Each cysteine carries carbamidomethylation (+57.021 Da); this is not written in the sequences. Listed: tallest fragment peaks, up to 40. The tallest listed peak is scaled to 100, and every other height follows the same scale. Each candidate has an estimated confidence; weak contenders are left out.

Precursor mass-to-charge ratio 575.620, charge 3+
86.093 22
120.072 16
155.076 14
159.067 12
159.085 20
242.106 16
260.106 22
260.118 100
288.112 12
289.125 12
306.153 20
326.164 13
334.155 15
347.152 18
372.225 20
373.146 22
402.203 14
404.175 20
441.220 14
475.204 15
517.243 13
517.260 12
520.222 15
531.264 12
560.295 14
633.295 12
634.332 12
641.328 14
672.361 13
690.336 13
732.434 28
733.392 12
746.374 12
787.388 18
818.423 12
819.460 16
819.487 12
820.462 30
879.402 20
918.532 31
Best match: AAYNVTLLNFMDPQK - toss-up, 60%
Matched peaks:
86.093 22 ?
120.072 16 ?
155.076 14 ?
159.067 12 ?
159.085 20 ?
242.106 16 ?
260.106 22 ?
260.118 100 ?
288.112 12 ?
289.125 12 ?
306.153 20 ?
326.164 13 ?
334.155 15 ?
347.152 18 ?
372.225 20 y3
373.146 22 ?
402.203 14 ?
404.175 20 ?
441.220 14 ?
475.204 15 ?
517.243 13 ?
517.260 12 ?
520.222 15 ?
531.264 12 ?
560.295 14 ?
633.295 12 ?
634.332 12 ?
641.328 14 ?
672.361 13 ?
690.336 13 ?
732.434 28 ?
733.392 12 b7
746.374 12 ?
787.388 18 ?
818.423 12 y14-H2O²⁺
819.460 16 ?
819.487 12 ?
820.462 30 ?
879.402 20 y7
918.532 31 ?

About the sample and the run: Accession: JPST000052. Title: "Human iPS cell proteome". Material from Homo sapiens was analysed. Proteome profiling of a human induced pluripotent stem cell line by one-shot nano LC-MS/MS using meter-scale monolithic silica capillary columns. The study assesses the depth and speed of single-run proteome analysis rather than comparing biological conditions. Recorded for this sample: strain: 201B7 (induced pluripotent stem cell line); material: cells. Proteins were digested with trypsin. MS instrument: TripleTOF 5600.